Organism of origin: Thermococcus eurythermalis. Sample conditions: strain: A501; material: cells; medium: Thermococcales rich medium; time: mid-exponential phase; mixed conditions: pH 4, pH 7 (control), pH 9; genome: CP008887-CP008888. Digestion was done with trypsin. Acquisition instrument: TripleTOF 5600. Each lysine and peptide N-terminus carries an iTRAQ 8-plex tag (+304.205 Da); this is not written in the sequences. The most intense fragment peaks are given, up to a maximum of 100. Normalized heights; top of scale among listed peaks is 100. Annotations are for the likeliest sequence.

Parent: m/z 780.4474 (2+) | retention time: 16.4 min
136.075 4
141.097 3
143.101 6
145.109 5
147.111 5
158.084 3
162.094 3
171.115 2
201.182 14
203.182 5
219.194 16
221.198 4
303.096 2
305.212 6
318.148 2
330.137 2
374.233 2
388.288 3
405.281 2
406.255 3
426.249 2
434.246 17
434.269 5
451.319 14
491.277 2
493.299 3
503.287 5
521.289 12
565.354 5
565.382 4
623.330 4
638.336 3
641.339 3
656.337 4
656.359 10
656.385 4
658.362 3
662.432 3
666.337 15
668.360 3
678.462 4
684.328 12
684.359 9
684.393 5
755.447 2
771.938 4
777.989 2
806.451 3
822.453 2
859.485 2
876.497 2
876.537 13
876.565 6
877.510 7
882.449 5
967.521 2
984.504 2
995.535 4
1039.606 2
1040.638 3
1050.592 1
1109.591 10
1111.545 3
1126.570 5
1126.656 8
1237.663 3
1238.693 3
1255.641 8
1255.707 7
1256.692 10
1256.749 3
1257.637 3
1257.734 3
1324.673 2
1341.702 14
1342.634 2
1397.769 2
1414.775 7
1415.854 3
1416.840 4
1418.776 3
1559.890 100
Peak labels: imm. Y 136.075 | cleaved tag 305.212 | a_1 406.255 | b_1 434.246 | y_1 451.319 | a_2 493.299 | b_2-H2O 503.287 | b_2 521.289 | y_2 565.354 | a_3 656.359 | b_3-H2O 666.337 | y_3 678.462 | b_3 684.359 | parent-NH3++ 771.938 | y_5-NH3 859.485 | y_5 876.537 | b_5 882.449 | b_6 995.535 | y_6 1039.606 | b_7 1109.591 | y_7 1126.656 | parent 1559.890
Proposed peptides:
1) ESYPTLNK - 99%
Modifications: only the fixed ones
Chemical formula: C56[13C]14H114N16[15N]2O21
Calculated mass: 1558.8816 Da
Explained intensity: 50%
Backbone bonds with an ion: 6 of 7
From protein: Flagellin (TEU_11640, A0A097QWR2)
Residues: 170-177
Taxon: Thermococcus eurythermalis
Order taken from the database: P4-T5